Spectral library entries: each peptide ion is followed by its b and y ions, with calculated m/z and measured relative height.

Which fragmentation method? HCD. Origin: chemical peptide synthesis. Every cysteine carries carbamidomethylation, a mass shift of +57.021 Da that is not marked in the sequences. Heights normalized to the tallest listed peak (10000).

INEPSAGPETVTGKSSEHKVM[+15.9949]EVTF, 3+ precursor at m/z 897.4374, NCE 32
228.134	10000 "b2"
1167.568	5400 "y22^2"
357.177	3799 "b3"
1040.007	2600 "y19^2"
267.134	2000 "y2"
1011.496	1600 "y18^2"
1119.041	1600 "y21^2"
1075.525	1000 "y20^2"
166.086	900 "y1"
1006.503	900 "y8"
869.444	800 "y7"
898.448	800 "y16^2"
798.390	500 "y14^2"
1309.609	500 "y11"
1595.773	500 "y14"
1232.089	400 "y23^2"
612.299	300 "b6"
741.349	300 "y6"
847.925	300 "y15^2"
911.434	300 "b18^2"
1289.110	300 "y24^2"
1494.726	300 "y13"
691.352	200 "b14^2"

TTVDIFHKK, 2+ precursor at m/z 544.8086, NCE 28
886.515	10000 "y7"
787.446	8301 "y6"
203.103	5200 "b2"
443.761	4600 "y7^2"
494.285	3301 "y8^2"
559.335	2500 "y4"
672.419	2500 "y5"
147.113	1600 "y1"
417.198	1500 "b4"
275.208	1400 "y2"
412.267	1300 "y3"
942.504	1100 "b8"
814.409	900 "b7"
530.282	700 "b5"
987.562	700 "y8"
336.713	300 "y5^2"
394.227	300 "y6^2"
302.171	200 "b3"
677.350	100 "b6"

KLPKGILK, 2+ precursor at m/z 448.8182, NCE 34
655.450	10000 "y6"
430.302	1975 "y4"
147.113	1711 "y1"
328.229	1448 "y6^2"
768.534	1316 "y7"
242.186	1185 "b2"
260.197	921 "y2"
558.397	921 "y5"
637.440	921 "b6"
750.524	395 "b7"
339.239	263 "b3"
373.281	263 "y3"
384.771	263 "y7^2"

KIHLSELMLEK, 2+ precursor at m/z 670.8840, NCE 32
550.294	10000 "y9^2"
147.113	6001 "y1"
849.439	4555 "y7"
962.523	3890 "y8"
425.223	3334 "y7^2"
1099.582	2667 "y9"
952.528	2222 "b8"
276.155	2111 "y2"
821.488	1667 "b7"
389.239	1556 "y3"
379.245	1445 "b3"
1065.613	1222 "b9"
520.280	1111 "y4"
606.836	1111 "y10^2"
492.329	1000 "b4"
633.364	1000 "y5"
1194.655	1000 "b10"
242.186	778 "b2"
476.768	778 "b8^2"
708.404	667 "b6"
1212.666	667 "y10"
411.248	445 "b7^2"
533.310	333 "b9^2"

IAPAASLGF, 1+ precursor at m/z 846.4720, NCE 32
662.351	10000 "y7"
511.287	2600 "b6"
353.218	2400 "b4"
424.255	2100 "b5"
282.181	1500 "b3"
336.192	1100 "y3"
223.108	1000 "y2"
494.261	1000 "y5"
733.388	900 "y8"
185.128	700 "b2"
624.372	700 "b7"
166.086	600 "y1"
681.393	600 "b8"

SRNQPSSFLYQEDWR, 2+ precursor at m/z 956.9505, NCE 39
361.198	10000 "y2"
175.119	2300 "y1"
1552.703	2000 "b13"
1427.659	1500 "y11"
358.183	1300 "b3"
244.140	700 "b2"
486.242	600 "b4"
1017.511	600 "b9"
896.390	500 "y6"
904.427	500 "b8"
1009.474	500 "y7"
1330.606	500 "y10"
476.225	400 "y3"
605.268	300 "y4"
733.326	300 "y5"
757.359	300 "b7"
1180.575	300 "b10"
1243.574	300 "y9"
1437.676	300 "b12"
1156.542	200 "y8"
1308.633	200 "b11"
670.327	100 "b6"
1669.760	100 "y13"

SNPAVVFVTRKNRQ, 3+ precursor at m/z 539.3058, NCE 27
707.917	10000 "y12^2"
574.338	2467 "y9^2"
623.873	2467 "y10^2"
202.082	2329 "b2"
659.391	1781 "y11^2"
524.804	685 "y8^2"
147.076	274 "y1"
370.172	274 "b4"

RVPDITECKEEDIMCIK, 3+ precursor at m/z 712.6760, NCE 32
468.257	10000 "b4"
811.431	9302 "b7"
1037.464	6001 "y8"
147.113	5498 "y1"
581.341	5298 "b5"
736.838	5000 "b12^2"
682.388	4600 "b6"
420.228	4500 "y3"
971.461	4399 "b8"
1099.556	4299 "b9"
908.422	3999 "y7"
614.803	3799 "b10^2"
779.379	3701 "y6"
256.177	3401 "b2"
551.268	3401 "y4"
260.197	3201 "y2"
679.324	2400 "b11^2"
793.380	2200 "b13^2"
663.299	1801 "y10^2"
1165.559	1600 "y9"
583.283	1500 "y9^2"
550.282	1400 "b9^2"
834.886	1300 "y13^2"
727.820	1200 "y11^2"
858.900	1000 "b14^2"
940.926	800 "y15^2"
1325.590	800 "y10"
778.344	700 "y12^2"
341.698	600 "b6^2"
938.916	500 "b15^2"
892.399	400 "y14^2"

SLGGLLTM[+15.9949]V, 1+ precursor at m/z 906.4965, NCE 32
366.169	10000 "y3"
265.122	7798 "y2"
428.250	5400 "b5"
479.253	3101 "y4"
315.166	2900 "b4"
541.334	1500 "b6"
642.382	1500 "b7"
201.123	1100 "b2"
706.380	900 "y7"
258.145	800 "b3"
789.417	800 "b8"

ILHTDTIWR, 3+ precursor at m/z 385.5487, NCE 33
361.198	10000 "y2"
791.405	3301 "y6"
175.119	3201 "y1"
474.282	1899 "y3"
575.330	1801 "y4"
464.735	1600 "y7^2"
364.234	1300 "b3"
690.357	1100 "y5"
580.309	1000 "b5"
681.357	600 "b6"
227.175	500 "b2"
290.658	300 "b5^2"
521.277	200 "y8^2"

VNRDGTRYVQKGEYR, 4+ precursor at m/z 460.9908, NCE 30
524.246	10000 "y4"
595.307	7500 "b10^2"
531.278	4900 "b9^2"
338.182	4600 "y2"
452.905	4500 "y11^3"
581.296	3601 "y14^3"
485.247	3000 "b4"
659.355	2400 "b11^2"
481.744	2200 "b8^2"
652.341	2100 "y5"
467.225	1801 "y3"
400.212	1100 "b7^2"
326.674	900 "y5^2"
458.913	900 "b12^3"
175.119	600 "y1"
501.927	400 "b13^3"
262.627	300 "y4^2"
321.498	200 "b8^3"
433.898	200 "y10^3"
521.769	200 "y8^2"
736.368	200 "y12^2"
780.400	200 "y6"

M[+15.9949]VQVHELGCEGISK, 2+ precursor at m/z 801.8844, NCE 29
1129.531	10000 "y10"
234.145	8711 "y2"
375.170	6772 "b3"
750.345	4839 "y7"
863.429	4517 "y8"
992.472	4194 "y9"
147.113	3225 "y1"
1228.599	3225 "y11"
247.111	2903 "b2"
565.269	2903 "y10^2"
1256.540	2903 "b11"
404.250	2581 "y4"
611.297	2581 "b5"
740.340	2258 "b6"
474.238	1936 "b4"
853.424	1613 "b7"
678.832	1290 "y12^2"
1356.658	1290 "y12"
347.229	968 "y3"
533.293	968 "y5"
628.774	968 "b11^2"
693.324	968 "y6"
1369.624	968 "b12"
910.445	645 "b8"
1199.518	645 "b10"
728.367	323 "y13^2"

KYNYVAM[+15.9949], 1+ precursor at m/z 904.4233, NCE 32
668.340	10000 "b5"
569.272	5098 "b4"
739.377	4399 "b6"
237.090	2800 "y2"
406.208	2100 "b3"
166.053	1801 "y1"
336.159	1500 "y3"